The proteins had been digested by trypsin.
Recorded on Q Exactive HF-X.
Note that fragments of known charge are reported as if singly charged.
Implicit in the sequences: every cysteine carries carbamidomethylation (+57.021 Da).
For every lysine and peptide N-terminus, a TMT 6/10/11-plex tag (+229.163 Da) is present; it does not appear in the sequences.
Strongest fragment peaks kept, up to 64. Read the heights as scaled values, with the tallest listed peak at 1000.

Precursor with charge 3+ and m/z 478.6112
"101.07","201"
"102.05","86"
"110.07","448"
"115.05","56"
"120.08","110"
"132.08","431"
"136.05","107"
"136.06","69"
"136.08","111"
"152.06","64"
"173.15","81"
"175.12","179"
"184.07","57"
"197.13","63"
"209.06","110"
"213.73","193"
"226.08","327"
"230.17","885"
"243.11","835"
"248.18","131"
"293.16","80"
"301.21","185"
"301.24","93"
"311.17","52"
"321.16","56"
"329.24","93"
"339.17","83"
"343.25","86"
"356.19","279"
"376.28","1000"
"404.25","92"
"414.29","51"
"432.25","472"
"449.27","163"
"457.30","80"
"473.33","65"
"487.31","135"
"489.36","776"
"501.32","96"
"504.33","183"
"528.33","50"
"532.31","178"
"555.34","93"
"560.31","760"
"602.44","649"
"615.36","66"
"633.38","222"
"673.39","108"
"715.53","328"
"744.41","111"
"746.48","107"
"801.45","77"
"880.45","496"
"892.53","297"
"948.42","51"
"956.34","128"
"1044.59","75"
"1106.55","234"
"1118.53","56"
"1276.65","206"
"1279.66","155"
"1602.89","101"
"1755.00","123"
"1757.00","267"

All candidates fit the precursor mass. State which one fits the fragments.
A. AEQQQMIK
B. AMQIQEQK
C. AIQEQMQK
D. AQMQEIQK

Answer: B, AMQIQEQK. The b and y ions that match come to 3 for A, 8 for B, 4 for C and 4 for D.

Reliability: confident
Labelled peaks: imm. Q = 101.07, imm. E = 102.05, intact tag = 230.17, b1 = 301.21, y1 = 376.28, a2 = 404.25, b2 = 432.25, y2-NH3 = 487.31, y2 = 504.33, a3 = 532.31, b3 = 560.31, y3-H2O = 615.36, y3 = 633.38, b4 = 673.39, y4-NH3 = 744.41, b5 = 801.45